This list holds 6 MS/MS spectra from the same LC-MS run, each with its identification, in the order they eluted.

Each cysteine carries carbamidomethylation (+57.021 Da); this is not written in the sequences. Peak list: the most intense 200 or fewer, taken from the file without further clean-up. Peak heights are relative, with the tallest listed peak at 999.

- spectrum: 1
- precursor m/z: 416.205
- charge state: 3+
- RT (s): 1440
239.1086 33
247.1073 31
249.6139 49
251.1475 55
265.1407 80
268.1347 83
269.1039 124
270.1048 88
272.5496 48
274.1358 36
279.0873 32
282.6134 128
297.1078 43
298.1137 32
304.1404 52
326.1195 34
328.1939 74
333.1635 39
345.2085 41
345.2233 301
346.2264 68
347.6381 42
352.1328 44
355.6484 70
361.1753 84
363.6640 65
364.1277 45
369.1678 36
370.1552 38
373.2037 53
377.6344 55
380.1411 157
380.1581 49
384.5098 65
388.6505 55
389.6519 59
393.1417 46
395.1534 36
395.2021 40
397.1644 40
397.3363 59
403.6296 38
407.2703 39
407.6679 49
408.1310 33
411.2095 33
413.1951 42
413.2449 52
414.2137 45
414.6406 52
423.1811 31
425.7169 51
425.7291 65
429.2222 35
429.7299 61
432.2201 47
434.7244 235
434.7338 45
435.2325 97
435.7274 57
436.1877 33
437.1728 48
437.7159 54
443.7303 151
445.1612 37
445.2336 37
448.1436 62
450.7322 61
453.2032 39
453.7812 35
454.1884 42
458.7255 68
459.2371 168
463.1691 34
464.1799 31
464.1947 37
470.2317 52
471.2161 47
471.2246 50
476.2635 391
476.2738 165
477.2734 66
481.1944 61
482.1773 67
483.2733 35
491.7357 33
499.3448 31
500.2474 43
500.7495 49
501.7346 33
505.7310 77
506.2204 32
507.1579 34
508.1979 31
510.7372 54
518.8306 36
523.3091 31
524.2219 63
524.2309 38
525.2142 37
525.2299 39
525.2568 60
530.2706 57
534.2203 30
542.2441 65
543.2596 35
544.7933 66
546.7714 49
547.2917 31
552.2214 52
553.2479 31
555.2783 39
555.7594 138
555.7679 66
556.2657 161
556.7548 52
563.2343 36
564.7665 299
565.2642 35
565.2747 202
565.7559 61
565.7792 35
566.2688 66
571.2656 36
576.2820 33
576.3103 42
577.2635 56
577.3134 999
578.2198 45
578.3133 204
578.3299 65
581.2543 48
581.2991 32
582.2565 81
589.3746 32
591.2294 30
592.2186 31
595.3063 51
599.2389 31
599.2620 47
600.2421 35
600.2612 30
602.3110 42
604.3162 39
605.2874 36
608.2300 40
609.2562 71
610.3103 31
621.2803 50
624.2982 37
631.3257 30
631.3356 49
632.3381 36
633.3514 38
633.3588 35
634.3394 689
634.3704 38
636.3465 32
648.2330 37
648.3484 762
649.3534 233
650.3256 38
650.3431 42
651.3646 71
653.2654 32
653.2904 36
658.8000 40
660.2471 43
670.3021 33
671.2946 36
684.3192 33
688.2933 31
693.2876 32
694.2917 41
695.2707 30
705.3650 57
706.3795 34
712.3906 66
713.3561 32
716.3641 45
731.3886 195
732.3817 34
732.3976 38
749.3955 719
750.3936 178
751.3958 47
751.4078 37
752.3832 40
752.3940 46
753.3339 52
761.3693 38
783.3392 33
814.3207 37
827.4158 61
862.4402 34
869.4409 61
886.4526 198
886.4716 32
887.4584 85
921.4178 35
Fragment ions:
| m/z | ion |
|---|---|
| 345.2233 | y3 +GIR |
| 476.2635 | y4 +M |
| 577.3134 | y5 +T |
| 648.3484 | y6 +A |
| 749.3955 | y7 +T |
| 886.4526 | y8 +H |
| 443.7303 | y8^2+ |
| 599.2620 | b5 |
| 670.3021 | b6 +A |
| 328.1939 | y3-NH3 |
| 459.2371 | y4-NH3 |
| 631.3257 | y6-NH3 |
| 731.3886 | y7-H2O |
| 434.7244 | y8-H2O^2+ |
| 500.2474 | y9-H2O^2+ |
| 564.7665 | y10-NH3^2+ |
| 581.2543 | b5-H2O |
| 653.2654 | b6-NH3 |
| 753.3339 | b7-H2O |
| 571.2656 | a5 |
| 269.1039 | internal MH |
| 370.1552 | internal MHT |
| 397.1644 | internal QMH |
| 346.2264 | y3 13C |
| 500.7495 | y9-H2O^2+ 13C |
| 565.2642 | y10-NH3^2+ 13C |
| 578.3133 | y5 13C |
| 600.2612 | b5 13C |
| 649.3534 | y6 13C |
| 732.3976 | y7-H2O 13C |
| 750.3936 | y7 13C |
| 751.3958 | y7 13C2 |
| 752.3940 | y7 13C3 |
| 887.4584 | y8 13C |
Ranked matches:
* TQMHTATMGIR (prob. 99%)
Share of listed intensity explained: 40% | Protein's organism: Candidatus Lokiarchaeum | Neutral mass: 1245.593 Da

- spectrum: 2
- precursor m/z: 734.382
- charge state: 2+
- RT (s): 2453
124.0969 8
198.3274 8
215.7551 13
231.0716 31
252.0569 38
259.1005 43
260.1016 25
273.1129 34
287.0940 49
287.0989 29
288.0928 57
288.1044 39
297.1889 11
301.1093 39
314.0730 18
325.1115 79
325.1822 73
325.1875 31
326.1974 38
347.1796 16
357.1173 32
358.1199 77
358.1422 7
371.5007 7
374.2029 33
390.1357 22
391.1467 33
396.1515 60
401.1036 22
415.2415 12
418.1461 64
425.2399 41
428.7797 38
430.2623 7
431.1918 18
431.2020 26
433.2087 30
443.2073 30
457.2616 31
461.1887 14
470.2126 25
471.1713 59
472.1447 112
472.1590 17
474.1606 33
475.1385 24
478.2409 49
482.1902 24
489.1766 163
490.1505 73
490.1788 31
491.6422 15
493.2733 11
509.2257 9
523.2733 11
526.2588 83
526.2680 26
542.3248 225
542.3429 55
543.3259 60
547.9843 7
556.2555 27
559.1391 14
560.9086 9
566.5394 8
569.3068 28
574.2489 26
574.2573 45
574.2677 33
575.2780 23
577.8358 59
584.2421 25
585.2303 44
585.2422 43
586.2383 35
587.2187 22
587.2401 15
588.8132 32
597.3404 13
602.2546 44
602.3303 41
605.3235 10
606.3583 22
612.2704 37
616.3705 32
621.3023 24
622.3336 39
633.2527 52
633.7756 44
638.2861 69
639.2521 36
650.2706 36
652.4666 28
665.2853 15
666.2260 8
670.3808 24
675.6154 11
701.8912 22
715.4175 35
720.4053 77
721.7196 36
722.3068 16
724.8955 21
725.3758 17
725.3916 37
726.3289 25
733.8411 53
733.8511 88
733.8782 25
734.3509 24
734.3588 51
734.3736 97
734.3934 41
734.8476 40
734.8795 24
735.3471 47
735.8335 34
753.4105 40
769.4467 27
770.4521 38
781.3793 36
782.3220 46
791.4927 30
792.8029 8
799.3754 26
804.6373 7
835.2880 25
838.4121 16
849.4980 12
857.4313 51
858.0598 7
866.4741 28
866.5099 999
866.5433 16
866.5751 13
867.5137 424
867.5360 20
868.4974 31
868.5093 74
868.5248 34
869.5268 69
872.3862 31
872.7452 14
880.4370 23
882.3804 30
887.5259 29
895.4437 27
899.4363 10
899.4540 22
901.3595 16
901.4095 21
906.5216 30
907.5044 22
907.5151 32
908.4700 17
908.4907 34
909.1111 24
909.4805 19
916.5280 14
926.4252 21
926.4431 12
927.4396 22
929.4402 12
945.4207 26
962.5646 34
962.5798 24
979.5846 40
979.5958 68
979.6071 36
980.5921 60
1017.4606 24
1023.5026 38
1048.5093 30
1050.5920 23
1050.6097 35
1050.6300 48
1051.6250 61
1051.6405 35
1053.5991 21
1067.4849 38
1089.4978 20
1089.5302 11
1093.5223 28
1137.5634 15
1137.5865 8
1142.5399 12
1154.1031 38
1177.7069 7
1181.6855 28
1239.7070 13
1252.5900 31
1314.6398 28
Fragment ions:
| m/z | ion |
|---|---|
| 542.3248 | y5 |
| 670.3808 | y6 +Q |
| 769.4467 | y7 +V |
| 866.5099 | y8 +P |
| 979.5958 | y9 +I |
| 1050.6300 | y10 +A |
| 1181.6855 | y11 +M |
| 287.0989 | b3 +DNG |
| 418.1461 | b4 +M |
| 489.1766 | b5 +A |
| 602.2546 | b6 +I |
| 926.4431 | b9 +PVQ |
| 1023.5026 | b10 +P |
| 849.4980 | y8-NH3 |
| 425.2399 | y8-NH3^2+ |
| 962.5646 | y9-NH3 |
| 471.1713 | b5-H2O |
| 472.1447 | b5-NH3 |
| 584.2421 | b6-H2O |
| 585.2303 | b6-NH3 |
| 259.1005 | a3 |
| 574.2677 | a6 |
| 725.3916 | precursor-H2O^2+ |
| 325.1875 | internal PVQ |
| 606.3583 | internal PVQPAI |
| 490.1788 | b5 13C |
| 543.3259 | y5 13C |
| 586.2383 | b6-NH3 13C |
| 587.2401 | b6-NH3 13C2 |
| 867.5137 | y8 13C |
| 868.5093 | y8 13C2 |
| 980.5921 | y9 13C |
| 1051.6250 | y10 13C |
| 1051.6405 | y10 13C |
Ranked matches:
* DNGMAIPVQPAINK (prob. 99%)
Share of listed intensity explained: 40% | Protein's organism: Candidatus Lokiarchaeum | Neutral mass: 1466.749 Da

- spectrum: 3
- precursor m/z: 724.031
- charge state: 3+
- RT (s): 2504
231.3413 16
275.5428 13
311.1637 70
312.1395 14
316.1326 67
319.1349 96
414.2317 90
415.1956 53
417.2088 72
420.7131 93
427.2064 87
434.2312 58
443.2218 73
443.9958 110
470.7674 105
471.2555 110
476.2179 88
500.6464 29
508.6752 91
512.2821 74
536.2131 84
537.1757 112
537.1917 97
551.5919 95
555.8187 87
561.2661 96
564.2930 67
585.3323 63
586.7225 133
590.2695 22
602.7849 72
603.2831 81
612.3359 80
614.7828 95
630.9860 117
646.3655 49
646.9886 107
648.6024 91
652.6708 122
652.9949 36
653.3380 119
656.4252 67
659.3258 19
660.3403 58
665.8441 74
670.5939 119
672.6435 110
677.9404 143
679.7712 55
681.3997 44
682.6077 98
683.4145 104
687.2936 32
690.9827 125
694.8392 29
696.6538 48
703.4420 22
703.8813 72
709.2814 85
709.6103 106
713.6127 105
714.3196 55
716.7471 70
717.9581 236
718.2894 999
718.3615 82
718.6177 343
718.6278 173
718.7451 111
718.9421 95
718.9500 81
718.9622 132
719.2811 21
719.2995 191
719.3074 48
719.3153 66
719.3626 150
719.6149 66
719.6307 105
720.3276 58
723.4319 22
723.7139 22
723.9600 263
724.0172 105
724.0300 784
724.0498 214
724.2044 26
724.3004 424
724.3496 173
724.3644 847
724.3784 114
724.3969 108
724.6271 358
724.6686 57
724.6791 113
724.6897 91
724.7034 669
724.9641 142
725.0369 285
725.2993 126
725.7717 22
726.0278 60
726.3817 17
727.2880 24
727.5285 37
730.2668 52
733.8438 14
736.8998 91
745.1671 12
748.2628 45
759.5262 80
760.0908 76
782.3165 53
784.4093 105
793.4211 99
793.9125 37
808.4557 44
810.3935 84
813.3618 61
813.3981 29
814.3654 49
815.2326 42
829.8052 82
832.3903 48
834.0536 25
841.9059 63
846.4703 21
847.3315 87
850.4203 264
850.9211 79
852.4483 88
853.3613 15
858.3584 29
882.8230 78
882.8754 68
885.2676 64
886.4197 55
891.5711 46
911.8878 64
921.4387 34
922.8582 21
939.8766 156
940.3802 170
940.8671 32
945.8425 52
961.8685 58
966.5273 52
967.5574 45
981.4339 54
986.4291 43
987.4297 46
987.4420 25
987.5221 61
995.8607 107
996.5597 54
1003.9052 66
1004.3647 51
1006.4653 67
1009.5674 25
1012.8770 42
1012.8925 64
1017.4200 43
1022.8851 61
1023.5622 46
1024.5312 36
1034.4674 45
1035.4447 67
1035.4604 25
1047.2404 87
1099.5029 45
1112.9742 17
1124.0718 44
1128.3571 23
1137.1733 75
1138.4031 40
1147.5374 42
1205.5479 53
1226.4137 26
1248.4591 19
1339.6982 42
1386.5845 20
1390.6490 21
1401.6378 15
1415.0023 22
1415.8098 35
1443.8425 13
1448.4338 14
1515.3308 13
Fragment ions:
| m/z | ion |
|---|---|
| 427.2064 | y3 +HDR |
| 590.2695 | y4 +Y |
| 719.3074 | y5 +E |
| 832.3903 | y6 +I |
| 1034.4674 | y8 +SD |
| 1147.5374 | y9 +L |
| 602.7849 | y10^2+ +G |
| 659.3258 | y11^2+ +I |
| 850.4203 | y15^2+ |
| 652.6708 | y17^3+ +QK |
| 471.2555 | b4 |
| 681.3997 | b6 +PI |
| 966.5273 | b9 +GDI |
| 1023.5622 | b10 +G |
| 512.2821 | b10^2+ |
| 612.3359 | b12^2+ +LS |
| 726.3817 | b14^2+ +DI |
| 1017.4200 | y8-NH3 |
| 841.9059 | y15-NH3^2+ |
| 718.3615 | precursor-NH3^3+ |
| 724.0300 | precursor^3+ |
| 603.2831 | y10^2+ 13C |
| 850.9211 | y15^2+ 13C |
Ranked matches:
* VDQKPIGDIGLSDIEYHDR (prob. 90%)
Share of listed intensity explained: 13% | Protein's organism: Candidatus Lokiarchaeum | Neutral mass: 2169.071 Da

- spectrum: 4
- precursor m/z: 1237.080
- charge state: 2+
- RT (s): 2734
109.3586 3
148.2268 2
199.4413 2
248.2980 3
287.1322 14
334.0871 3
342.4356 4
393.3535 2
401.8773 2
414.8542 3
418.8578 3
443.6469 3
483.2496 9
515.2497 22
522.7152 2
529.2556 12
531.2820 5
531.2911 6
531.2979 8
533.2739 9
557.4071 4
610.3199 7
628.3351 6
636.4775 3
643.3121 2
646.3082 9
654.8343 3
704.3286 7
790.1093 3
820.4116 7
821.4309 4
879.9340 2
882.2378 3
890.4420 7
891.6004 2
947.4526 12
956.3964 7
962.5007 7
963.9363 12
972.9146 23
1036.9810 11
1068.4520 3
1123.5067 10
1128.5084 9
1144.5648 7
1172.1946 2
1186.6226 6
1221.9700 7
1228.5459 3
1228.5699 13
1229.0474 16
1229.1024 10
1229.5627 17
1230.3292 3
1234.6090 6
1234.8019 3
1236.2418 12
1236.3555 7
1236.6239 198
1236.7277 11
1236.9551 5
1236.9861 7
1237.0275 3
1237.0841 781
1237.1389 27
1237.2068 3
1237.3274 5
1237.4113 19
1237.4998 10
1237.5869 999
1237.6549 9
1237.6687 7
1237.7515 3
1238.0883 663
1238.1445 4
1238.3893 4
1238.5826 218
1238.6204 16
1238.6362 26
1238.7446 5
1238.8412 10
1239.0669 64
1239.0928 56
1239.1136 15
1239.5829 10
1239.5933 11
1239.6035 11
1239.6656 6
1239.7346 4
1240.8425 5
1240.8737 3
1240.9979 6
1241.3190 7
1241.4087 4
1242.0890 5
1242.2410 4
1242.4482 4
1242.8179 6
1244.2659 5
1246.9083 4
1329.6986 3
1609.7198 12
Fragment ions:
| m/z | ion |
|---|---|
| 531.2911 | y5 |
| 890.4420 | y8 +ACK |
| 1234.6090 | y11 +ICA |
| 1036.9810 | y18^2+ |
| 529.2556 | b5 |
| 628.3351 | b6 +V |
| 947.4526 | b9 +FGD |
| 963.9363 | y17-H2O^2+ |
| 610.3199 | b6-H2O |
| 1228.5699 | precursor-NH3^2+ |
| 1237.0841 | precursor^2+ |
Ranked matches:
* ELSAQVFGDEYICAACKPTTGR (prob. 90%)
Share of listed intensity explained: 24% | Protein's organism: Candidatus Lokiarchaeum | Neutral mass: 2472.145 Da

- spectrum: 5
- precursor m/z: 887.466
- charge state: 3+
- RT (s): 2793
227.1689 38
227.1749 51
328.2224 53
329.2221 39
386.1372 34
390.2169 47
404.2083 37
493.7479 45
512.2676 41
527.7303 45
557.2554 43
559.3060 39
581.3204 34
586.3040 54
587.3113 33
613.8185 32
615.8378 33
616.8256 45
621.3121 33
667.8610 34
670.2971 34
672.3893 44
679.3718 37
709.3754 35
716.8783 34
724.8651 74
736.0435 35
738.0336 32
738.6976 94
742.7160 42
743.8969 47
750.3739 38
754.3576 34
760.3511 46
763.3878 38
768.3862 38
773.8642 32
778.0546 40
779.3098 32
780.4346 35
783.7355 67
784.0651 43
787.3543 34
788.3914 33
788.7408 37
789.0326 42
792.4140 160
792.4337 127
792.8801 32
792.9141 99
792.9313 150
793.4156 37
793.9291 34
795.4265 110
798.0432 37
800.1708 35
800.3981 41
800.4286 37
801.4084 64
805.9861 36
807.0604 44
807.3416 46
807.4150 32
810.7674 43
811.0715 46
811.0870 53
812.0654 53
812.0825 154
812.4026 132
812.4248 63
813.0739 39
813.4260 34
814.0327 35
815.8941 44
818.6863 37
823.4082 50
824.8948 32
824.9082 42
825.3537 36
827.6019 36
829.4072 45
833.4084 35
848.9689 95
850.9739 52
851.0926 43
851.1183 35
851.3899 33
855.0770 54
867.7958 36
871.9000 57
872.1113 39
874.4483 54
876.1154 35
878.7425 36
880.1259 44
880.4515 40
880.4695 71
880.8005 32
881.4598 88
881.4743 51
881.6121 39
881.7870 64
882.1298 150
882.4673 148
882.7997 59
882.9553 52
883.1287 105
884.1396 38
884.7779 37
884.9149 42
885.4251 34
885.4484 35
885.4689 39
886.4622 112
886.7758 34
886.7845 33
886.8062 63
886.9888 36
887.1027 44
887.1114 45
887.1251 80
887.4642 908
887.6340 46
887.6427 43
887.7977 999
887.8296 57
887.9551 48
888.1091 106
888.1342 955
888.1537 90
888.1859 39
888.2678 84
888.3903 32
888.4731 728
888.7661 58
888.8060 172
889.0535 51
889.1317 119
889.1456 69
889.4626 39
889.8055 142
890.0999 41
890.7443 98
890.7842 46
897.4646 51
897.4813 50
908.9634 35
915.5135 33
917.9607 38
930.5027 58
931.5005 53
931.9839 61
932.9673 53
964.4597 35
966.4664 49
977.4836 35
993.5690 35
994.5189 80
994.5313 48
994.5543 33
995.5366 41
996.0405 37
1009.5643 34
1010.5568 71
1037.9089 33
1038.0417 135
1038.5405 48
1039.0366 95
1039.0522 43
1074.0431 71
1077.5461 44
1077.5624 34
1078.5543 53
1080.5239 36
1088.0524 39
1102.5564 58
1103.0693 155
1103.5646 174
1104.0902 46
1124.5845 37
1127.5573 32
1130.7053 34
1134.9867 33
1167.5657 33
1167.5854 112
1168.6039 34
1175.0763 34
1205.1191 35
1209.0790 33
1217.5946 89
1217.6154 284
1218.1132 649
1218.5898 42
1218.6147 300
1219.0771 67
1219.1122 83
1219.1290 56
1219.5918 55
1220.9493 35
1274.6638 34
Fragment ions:
| m/z | ion |
|---|---|
| 679.3718 | y12^2+ |
| 743.8969 | y13^2+ +E |
| 792.4140 | y14^2+ +P |
| 848.9689 | y15^2+ +L |
| 930.5027 | y16^2+ +Y |
| 994.5313 | y17^2+ +Q |
| 1038.0417 | y18^2+ +S |
| 1102.5564 | y19^2+ +E |
| 1217.6154 | y21^2+ +TE |
| 227.1749 | b2 +II |
| 328.2224 | b3 +T |
| 586.3040 | b5 +EE |
| 801.4084 | b7 +SQ |
| 964.4597 | b8 +Y |
| 1077.5461 | b9 +L |
| 897.4813 | y8-NH3 |
| 1010.5568 | y9-NH3 |
| 1209.0790 | y21-NH3^2+ |
| 881.4598 | precursor-H2O^3+ |
| 887.4642 | precursor^3+ |
| 557.2554 | internal PESDK |
| 587.3113 | b5 13C |
| 792.9141 | y14^2+ 13C |
| 793.4156 | y14^2+ 13C2 |
| 881.7870 | precursor-H2O^3+ 13C |
| 887.7977 | precursor^3+ 13C |
| 1038.5405 | y18^2+ 13C |
| 1039.0366 | y18^2+ 13C2 |
| 1078.5543 | b9 13C |
| 1218.1132 | y21^2+ 13C |
| 1218.6147 | y21^2+ 13C2 |
| 1219.1122 | y21^2+ 13C3 |
Ranked matches:
* IITEESQYLPESDKLNLQNAINK (prob. 90%)
Share of listed intensity explained: 32% | Protein's organism: Candidatus Lokiarchaeum | Neutral mass: 2659.376 Da

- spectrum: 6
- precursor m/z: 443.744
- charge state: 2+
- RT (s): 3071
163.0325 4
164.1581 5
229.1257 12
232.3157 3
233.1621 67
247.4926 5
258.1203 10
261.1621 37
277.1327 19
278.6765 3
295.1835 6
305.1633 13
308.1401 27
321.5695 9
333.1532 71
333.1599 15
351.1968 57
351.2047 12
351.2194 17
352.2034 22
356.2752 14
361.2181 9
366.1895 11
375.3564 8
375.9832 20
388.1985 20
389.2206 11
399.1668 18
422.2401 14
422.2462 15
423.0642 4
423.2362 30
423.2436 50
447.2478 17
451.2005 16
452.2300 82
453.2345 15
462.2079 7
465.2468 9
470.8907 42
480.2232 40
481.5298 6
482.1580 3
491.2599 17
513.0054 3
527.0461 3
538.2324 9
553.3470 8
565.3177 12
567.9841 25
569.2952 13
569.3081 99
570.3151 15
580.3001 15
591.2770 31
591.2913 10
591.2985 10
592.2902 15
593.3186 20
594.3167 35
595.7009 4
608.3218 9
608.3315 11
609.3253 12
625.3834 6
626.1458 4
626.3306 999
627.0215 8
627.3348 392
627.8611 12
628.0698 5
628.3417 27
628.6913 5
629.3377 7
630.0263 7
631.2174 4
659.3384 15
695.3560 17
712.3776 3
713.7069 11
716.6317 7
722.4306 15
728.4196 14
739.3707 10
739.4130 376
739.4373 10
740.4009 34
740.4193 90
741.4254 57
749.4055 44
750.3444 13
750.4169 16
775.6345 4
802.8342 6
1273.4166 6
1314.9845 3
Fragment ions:
| m/z | ion |
|---|---|
| 351.2047 | y3 +GFK |
| 422.2401 | y4 +A |
| 569.3081 | y5 +F |
| 626.3306 | y6 +G |
| 739.4130 | y7 +L |
| 261.1621 | b2 +FL |
| 465.2468 | b4 +GF |
| 593.3186 | b6 +AG |
| 233.1621 | a2 |
| 565.3177 | a6 |
| 333.1532 | internal GFAG |
| 389.2206 | internal LGFA |
| 570.3151 | y5 13C |
| 627.3348 | y6 13C |
| 628.3417 | y6 13C2 |
| 740.4193 | y7 13C |
| 741.4254 | y7 13C2 |
Ranked matches:
* FLGFAGFK (prob. 99%)
Share of listed intensity explained: 66% | Protein's organism: Candidatus Lokiarchaeum | Neutral mass: 885.473 Da

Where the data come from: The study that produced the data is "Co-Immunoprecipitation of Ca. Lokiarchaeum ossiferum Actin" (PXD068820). The sample analysed here came from Candidatus Lokiarchaeum ossiferum. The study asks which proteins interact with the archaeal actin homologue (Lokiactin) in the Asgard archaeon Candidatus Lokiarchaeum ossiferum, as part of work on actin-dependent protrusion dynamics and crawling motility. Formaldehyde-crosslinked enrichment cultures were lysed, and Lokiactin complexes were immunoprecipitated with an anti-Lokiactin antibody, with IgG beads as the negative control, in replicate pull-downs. Sample details: material: formaldehyde-crosslinked cell lysate; treatment: anti-Lokiactin antibody pull-down; extract: immunoprecipitation, on-bead digest. Protein digestion was performed with trypsin. Which instrument? timsTOF HT.